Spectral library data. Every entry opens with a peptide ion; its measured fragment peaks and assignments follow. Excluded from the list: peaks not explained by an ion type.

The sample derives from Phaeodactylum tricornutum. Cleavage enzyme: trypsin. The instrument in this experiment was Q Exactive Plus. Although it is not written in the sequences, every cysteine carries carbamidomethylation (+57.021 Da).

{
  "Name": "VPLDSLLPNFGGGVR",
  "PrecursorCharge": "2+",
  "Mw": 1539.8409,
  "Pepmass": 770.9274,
  "ions": [[214.118, 8, "int GGV"], [326.171, 23, "int PLD"], [413.203, 9, "int PLDS"], [425.241, 8, "b4"], [526.286, 11, "int PLDSL"], [625.359, 10, "b6"], [639.373, 11, "int PLDSLL"], [721.392, 12, "y14++"], [803.414, 100, "y8"], [916.499, 34, "y9"], [1029.579, 9, "y10"], [1116.615, 15, "y11"], [1231.640, 23, "y12"], [1344.726, 17, "y13"]]
}
Estimated probability: 99%